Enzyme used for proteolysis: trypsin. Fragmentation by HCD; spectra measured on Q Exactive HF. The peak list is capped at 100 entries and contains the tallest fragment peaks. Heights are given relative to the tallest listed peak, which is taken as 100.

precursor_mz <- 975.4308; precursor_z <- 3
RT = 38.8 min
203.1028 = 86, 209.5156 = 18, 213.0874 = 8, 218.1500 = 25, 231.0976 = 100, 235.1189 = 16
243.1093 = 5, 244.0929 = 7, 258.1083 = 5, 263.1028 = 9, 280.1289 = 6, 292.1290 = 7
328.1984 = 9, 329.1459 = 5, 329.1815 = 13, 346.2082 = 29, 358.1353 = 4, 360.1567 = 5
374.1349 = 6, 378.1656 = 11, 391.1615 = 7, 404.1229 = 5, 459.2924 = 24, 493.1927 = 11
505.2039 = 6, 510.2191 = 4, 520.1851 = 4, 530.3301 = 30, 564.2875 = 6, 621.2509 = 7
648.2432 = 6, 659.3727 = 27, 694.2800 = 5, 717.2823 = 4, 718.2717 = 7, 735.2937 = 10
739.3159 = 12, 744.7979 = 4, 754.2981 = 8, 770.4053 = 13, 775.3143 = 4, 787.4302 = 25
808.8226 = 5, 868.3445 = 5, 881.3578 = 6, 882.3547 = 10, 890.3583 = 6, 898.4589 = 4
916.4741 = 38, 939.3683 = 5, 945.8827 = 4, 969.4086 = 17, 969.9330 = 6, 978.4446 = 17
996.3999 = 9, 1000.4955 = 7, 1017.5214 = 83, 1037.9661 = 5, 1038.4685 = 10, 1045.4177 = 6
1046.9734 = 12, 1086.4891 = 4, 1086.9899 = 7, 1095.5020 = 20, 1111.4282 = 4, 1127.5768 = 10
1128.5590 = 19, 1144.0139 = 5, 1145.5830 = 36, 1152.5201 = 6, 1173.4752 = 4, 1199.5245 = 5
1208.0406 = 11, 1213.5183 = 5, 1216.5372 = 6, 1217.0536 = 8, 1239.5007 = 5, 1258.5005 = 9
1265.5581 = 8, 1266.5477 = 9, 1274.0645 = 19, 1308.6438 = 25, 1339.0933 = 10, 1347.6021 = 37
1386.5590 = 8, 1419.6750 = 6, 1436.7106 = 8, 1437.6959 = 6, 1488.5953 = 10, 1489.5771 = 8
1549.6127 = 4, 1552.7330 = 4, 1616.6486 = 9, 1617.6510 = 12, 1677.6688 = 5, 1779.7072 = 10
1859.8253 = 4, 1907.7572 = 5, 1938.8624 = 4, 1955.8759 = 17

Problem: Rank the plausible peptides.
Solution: TEFDQNPHPFC(+57.02)DQYQTEQEALQAK, probability 99%

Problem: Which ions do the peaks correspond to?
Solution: {"218.15": "y2", "346.21": "y3", "459.29": "y4", "530.33": "y5", "659.37": "y6", "787.43": "y7", "916.47": "y8", "1017.52": "y9", "1145.58": "y10", "1308.64": "y11", "1436.71": "y12", "1955.88": "y16", "978.44": "y16++", "1046.97": "y17++", "1095.50": "y18++", "1152.52": "y19++", "1274.06": "y21++", "1347.60": "y22++", "231.10": "b2", "378.17": "b3", "493.19": "b4", "621.25": "b5", "735.29": "b6", "969.41": "b8", "1213.52": "b10", "1488.60": "b12", "744.80": "b12++", "1616.65": "b13", "808.82": "b13++", "1779.71": "b14", "890.36": "b14++", "1907.76": "b15", "328.20": "y3-H2O", "329.18": "y3-NH3", "770.41": "y7-NH3", "898.46": "y8-H2O", "1000.50": "y9-NH3", "1127.58": "y10-H2O", "1128.56": "y10-NH3", "564.29": "y10-H2O++", "1419.68": "y12-NH3", "1938.86": "y16-NH3", "969.93": "y16-NH3++", "1037.97": "y17-H2O++", "1038.47": "y17-NH3++", "1086.49": "y18-H2O++", "1086.99": "y18-NH3++", "1144.01": "y19-NH3++", "1208.04": "y20-NH3++", "1265.56": "y21-NH3++", "1339.09": "y22-NH3++", "213.09": "b2-H2O", "360.16": "b3-H2O", "717.28": "b6-H2O", "718.27": "b6-NH3", "881.36": "b14-H2O++", "996.40": "b16-NH3++", "203.10": "a2", "235.12": "internal PH", "243.11": "internal QN", "244.09": "internal DQ", "258.11": "internal EQ", "263.10": "internal FD", "292.13": "internal QY", "329.15": "internal QEA", "358.14": "internal DQN", "391.16": "internal FDQ", "404.12": "internal C(+57.02)DQ", "505.20": "internal FDQN", "520.19": "internal PFC(+57.02)D", "648.24": "internal PFC(+57.02)DQ", "754.30": "internal PHPFC(+57.02)D", "1617.65": "b13 iso1"}

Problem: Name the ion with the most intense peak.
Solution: m/z 231.0976 corresponds to b2, i.e. the first 2 residues (TE), charge 1+.

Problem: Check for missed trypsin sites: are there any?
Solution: None present.